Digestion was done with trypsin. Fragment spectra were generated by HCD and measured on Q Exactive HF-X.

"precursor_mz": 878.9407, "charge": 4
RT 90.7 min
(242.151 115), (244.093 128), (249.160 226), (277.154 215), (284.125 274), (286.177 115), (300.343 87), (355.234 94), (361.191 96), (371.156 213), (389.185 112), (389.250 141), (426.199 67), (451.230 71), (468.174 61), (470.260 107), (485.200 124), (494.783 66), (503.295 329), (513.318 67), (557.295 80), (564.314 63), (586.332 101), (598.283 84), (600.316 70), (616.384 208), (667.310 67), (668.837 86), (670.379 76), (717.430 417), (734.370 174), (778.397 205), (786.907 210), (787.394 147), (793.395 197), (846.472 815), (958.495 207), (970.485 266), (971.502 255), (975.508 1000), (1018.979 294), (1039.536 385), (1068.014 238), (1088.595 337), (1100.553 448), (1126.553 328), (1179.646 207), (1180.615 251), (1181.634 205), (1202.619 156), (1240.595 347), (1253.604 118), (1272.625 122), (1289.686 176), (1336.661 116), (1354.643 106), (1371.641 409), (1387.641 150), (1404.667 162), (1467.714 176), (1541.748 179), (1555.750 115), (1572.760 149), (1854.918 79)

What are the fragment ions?
389.250  y3
503.295  y4
616.384  y5
717.430  y6
846.472  y7
975.508  y8
1088.595  y9
1202.619  y10
1289.686  y11
1572.760  y14
786.907  y14^2+
355.234  b3
470.260  b4
557.295  b5
670.379  b6
1336.661  b13
668.837  b13^2+
1467.714  b14
734.370  b14^2+
958.495  y8-NH3
1272.625  y11-NH3
1555.750  y14-NH3
778.397  y14-NH3^2+
242.151  LQ internal
244.093  QD internal
284.125  PAD internal
371.156  SPAD internal
485.200  PADSN internal
598.283  PADSNL internal

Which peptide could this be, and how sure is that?
LLQDSLGGNSHTLMIACVSPADSNLEETLNTLR [99%]

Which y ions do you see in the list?
y3, y4, y5, y6, y7, y8, y9, y10, y11 and y14.